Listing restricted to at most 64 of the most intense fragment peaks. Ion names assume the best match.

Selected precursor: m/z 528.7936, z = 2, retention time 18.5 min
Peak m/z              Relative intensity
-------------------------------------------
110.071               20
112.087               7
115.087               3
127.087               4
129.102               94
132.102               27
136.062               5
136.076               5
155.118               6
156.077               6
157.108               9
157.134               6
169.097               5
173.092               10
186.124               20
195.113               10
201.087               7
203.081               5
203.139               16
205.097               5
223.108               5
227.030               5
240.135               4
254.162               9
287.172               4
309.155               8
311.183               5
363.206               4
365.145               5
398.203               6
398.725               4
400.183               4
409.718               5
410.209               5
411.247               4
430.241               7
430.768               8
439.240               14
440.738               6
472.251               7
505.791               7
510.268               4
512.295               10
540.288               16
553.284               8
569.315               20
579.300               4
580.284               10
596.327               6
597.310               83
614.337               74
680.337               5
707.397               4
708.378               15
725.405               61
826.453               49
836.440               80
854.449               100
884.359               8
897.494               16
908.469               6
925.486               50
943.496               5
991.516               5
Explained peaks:
ion	m/z
y1 +L	132.102
y2 +A	203.139
b2 +RP	254.162
b3 +G	311.183
b4 +Q	439.240
b5 +T	540.288
b6 +G	597.310
b7 +K	725.405
b7(2+)	363.206
b8 +E	854.449
b9 +A	925.486
b6-18	579.300
b6-17	580.284
b7-18	707.397
b7-17	708.378
b8-18	836.440
a4	411.247
a5	512.295
a6	569.315
a8	826.453
a9	897.494
EA-28 internal	173.092
GK internal	186.124
EA internal	201.087
TGK internal	287.172
imm(R-17)	112.087
Candidates:
- RPGQTGKEAL | 99%
Chemical formula: C44H77N15O15; Matched intensity: 63%; Bonds covered: 8 of 9; Protein: Liprin-alpha-1 (PPFIA1, Q13136); Organism: Homo sapiens; Precursor neutral mass: 1055.573 Da; Order not fixed by the main ion series: R1-P2

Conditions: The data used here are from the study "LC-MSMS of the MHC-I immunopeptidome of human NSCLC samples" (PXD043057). Organism: Homo sapiens. The sample: material: lung tumor tissue; clinical group: non-small cell lung carcinoma; extract: MHC class I immunoprecipitation (W6/32), eluted peptides. These are peptides measured without any protease digest. The mass spectrometer used for acquisition was orbitrap.